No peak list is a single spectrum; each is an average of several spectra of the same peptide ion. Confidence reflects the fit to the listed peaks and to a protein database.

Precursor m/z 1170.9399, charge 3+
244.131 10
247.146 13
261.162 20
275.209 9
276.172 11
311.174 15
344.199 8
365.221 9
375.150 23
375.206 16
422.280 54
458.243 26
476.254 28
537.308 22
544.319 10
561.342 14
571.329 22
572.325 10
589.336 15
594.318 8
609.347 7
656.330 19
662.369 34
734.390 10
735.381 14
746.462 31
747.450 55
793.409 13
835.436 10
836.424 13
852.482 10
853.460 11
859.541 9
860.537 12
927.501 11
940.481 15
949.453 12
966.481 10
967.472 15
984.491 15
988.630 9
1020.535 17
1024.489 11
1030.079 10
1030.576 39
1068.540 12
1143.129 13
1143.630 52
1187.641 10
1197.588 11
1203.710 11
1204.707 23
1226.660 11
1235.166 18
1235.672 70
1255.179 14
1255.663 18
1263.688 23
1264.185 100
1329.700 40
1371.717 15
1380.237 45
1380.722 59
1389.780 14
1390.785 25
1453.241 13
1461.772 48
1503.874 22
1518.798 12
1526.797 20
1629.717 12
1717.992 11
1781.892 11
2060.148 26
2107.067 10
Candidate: FLNTLYTMGPSPEPNMTILWSEKLPLN(deam)FKK (confidence 99%)
Mods: deamidation on N27
Molecular formula: C164H252N36O45S2
Monoisotopic mass: 3509.7979 Da
Intensity explained: 70%
Bonds covered: 20 of 29
Protein: Formate acetyltransferase 1 (pflB, P09373)
Location: 357-386
Taxon: Escherichia coli
Identified fragments: {"b2": 261.16, "y2": 275.21, "FK internal": 276.17, "b3": 375.21, "y3": 422.28, "b4-H2O": 458.24, "b4": 476.25, "y4": 537.31, "a5": 561.34, "b5-H2O": 571.33, "b5-NH3": 572.33, "b5": 589.34, "b6-H2O": 734.39, "b6-NH3": 735.38, "y6": 747.45, "b7-H2O": 835.44, "b7-NH3": 836.42, "b7": 853.46, "y7": 860.54, "b8-H2O": 966.48, "b8-NH3": 967.47, "b8": 984.49, "y8": 988.63, "b9-NH3": 1024.49, "y17++": 1030.58, "y19++": 1143.63, "y10": 1204.71, "y21-H2O++": 1226.66, "y21++": 1235.67, "y22-H2O++": 1255.18, "y22-NH3++": 1255.66, "y22++": 1264.19, "y23++": 1329.70, "y24-NH3++": 1371.72, "y24++": 1380.24, "y24++ isotope": 1380.72, "y11": 1390.79, "y25-NH3++": 1453.24, "y25++": 1461.77, "y12": 1503.87, "y14": 1717.99, "y17": 2060.15}

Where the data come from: The origin of the sample is Escherichia coli. Fragmentation type: HCD.